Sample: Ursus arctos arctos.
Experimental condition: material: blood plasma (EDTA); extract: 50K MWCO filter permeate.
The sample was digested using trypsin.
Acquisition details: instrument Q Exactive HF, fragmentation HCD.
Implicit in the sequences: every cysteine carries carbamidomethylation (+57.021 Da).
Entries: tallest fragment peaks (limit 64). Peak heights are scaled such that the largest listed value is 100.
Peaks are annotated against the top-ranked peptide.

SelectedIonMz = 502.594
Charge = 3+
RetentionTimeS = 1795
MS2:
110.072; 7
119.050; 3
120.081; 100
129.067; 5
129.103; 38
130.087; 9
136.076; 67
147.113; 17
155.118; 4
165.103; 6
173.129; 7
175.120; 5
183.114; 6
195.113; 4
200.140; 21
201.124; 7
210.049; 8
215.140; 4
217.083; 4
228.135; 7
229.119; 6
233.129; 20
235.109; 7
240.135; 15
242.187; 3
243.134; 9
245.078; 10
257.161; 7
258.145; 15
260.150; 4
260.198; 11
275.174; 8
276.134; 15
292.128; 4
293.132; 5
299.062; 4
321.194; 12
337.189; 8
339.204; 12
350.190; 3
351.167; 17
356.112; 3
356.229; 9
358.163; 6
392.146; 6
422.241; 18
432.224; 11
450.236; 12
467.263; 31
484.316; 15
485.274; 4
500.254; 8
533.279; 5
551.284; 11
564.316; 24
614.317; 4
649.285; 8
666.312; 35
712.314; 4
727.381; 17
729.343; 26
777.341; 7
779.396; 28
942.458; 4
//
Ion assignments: y1 = 147.113, y2 = 275.174, y3 = 422.241, y4 = 551.284, y5 = 666.312, y6 = 779.396, y7 = 942.458, b2 = 240.135, b3 = 339.204, b4 = 467.263, b5 = 564.316, b6 = 727.381, y1-H2O = 129.103, y1-NH3 = 130.087, y2-H2O = 257.161, y2-NH3 = 258.145, y4-H2O = 533.279, y5-NH3 = 649.285, b3-H2O = 321.194, b4-NH3 = 450.236, int VQ-CO = 200.140, int LD-CO = 201.124, int DE-CO = 217.083, int VQ = 228.135, int LD = 229.119, int DE = 245.078, int FQ = 276.134, int KVQ = 356.229, int LDE = 358.163, int DEF = 392.146, imm. F = 120.081, imm. Y = 136.076
Peptide: (pyro)-QKVQPYLDEFQK - confident
Explained intensity: 71%
Bonds covered: 10 of 11